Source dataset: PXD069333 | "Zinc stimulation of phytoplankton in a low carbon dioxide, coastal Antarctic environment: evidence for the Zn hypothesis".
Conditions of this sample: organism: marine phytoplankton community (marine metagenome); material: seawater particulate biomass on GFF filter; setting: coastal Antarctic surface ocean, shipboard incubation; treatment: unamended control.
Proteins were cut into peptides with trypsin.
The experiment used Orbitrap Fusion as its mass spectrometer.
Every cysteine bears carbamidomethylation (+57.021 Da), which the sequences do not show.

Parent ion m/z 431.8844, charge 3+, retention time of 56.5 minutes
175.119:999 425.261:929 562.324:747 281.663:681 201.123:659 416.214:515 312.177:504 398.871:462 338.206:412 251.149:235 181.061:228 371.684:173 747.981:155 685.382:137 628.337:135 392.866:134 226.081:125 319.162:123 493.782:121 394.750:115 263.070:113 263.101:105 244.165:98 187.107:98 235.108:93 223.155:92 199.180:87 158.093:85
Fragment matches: 175.119: y1, 312.177: y2, 425.261: y3, 562.324: y4, 281.663: y4^2, 338.206: y5^2, 394.750: y6^2, 158.093: y1-NH3, 226.081: b2-H2O, 223.155: int LH-CO, 251.149: int LH, 263.070: int DM[Oxidation]
ID: ENDM[Oxidation]LLHLHR, probability 99%
Monoisotopic mass: 1292.6296 Da
Mass error: +1.4 ppm
Backbone bonds with an ion: 6 of 9
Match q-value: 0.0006
Neutral mass: 1292.631 Da
Residues whose order the peaks leave open: E1-M4